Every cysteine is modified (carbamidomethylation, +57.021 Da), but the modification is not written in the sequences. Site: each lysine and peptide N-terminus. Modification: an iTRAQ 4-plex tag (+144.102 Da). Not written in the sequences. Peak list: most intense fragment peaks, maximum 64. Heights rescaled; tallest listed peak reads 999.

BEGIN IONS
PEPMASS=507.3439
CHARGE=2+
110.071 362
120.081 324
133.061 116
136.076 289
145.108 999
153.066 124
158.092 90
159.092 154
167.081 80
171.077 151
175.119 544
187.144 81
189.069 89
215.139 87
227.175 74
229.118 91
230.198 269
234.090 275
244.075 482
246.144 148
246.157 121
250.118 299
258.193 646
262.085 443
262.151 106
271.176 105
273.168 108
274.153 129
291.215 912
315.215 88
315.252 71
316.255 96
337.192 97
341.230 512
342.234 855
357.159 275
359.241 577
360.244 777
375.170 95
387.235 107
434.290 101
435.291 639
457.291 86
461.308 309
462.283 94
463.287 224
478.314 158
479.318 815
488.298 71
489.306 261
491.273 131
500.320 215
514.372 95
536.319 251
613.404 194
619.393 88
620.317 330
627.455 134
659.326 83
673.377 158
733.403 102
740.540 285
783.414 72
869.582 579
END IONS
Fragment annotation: 175.119 is y1, 514.372 is y4, 627.455 is y5, 740.540 is y6, 274.153 is b1, 387.235 is b2, 500.320 is b3, 613.404 is b4, 158.092 is y1-NH3, 271.176 is y2-NH3, 246.157 is a1, 359.241 is a2, 145.108 is intact tag
Assignment: ELLLLLR (0.55); else EILLIIR (0.20); else ELLLLIR (0.20)
Leucine and isoleucine cannot be told apart here.
Neutral mass: 1012.673 Da

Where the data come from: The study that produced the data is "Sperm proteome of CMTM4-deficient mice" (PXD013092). The sample derives from Mus musculus. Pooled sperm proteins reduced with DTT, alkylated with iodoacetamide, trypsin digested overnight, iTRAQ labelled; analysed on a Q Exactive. Digestion was done with trypsin. The instrument used was Q Exactive.